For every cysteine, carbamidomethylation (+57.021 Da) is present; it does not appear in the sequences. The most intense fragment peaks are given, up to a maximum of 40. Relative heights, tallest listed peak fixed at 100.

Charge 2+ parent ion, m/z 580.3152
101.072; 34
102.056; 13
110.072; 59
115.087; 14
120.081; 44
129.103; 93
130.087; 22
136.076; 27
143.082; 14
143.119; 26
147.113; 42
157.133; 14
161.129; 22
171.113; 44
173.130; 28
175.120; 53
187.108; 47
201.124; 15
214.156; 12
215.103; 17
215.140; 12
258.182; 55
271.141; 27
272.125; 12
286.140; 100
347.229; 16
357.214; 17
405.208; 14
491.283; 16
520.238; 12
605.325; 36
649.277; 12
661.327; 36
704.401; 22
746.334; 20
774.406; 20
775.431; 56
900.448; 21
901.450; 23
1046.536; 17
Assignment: LGDVAVNGSSIK (prob. 99%)
Monoisotopic mass: 1158.6245 Da
Error: -7.4 ppm
Bonds covered: 9 of 11
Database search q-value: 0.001
Stretches of unproven order: L1-G2, G8-S9
Peak labels: 129.103 is y1-18, 130.087 is y1-17, 143.119 is a2, 147.113 is y1, 171.113 is b2, 271.141 is VNG internal, 272.125 is GDV internal, 286.140 is b3, 347.229 is y3, 491.283 is y5, 605.325 is y6, 704.401 is y7, 775.431 is y8, 900.448 is b10, 901.450 is b10+i

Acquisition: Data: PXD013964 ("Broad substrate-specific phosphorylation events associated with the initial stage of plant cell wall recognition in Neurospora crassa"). Sample species: Neurospora crassa. Experimental condition: strain: FGSC 2489; genotype: wild type; medium: Vogel's salts, pre-grown on 2% sucrose; treatment: cellobiose; dose: 0.5%; time: 2 minute. Cleavage enzyme: trypsin. Measured on Q Exactive.